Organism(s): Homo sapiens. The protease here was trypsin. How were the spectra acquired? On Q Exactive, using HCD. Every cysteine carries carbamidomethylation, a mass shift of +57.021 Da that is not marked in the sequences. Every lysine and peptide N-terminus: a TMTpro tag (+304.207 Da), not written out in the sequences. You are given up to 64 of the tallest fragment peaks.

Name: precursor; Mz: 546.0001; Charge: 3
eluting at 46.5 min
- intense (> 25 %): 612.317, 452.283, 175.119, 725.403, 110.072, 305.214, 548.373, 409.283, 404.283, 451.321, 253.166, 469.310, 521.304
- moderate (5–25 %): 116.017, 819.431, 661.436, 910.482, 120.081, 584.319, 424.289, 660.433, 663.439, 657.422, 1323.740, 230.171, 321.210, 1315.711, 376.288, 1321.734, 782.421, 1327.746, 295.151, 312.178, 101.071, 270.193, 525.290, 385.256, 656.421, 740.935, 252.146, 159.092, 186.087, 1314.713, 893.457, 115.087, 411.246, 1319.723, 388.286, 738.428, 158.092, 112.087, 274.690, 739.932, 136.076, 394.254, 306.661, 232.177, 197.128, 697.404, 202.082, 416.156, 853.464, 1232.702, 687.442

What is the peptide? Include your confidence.
VWNDLRPK - 95%

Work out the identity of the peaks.
immonium R-NH3 112.087 | immonium W 159.092 | y2++ 274.690 | cleaved tag 305.214 | a1 376.288 | b1 404.283 | y4++ 409.283 | y1 451.321 | y2 548.373 | y3-NH3 687.442 | b4 819.431 | y7 1232.702

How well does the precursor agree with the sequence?
Calculated m/z 545.9991 implies an error of +1.9 ppm.

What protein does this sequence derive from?
Sorting nexin-8 (SNX8, Q9Y5X2), residues 432 to 439.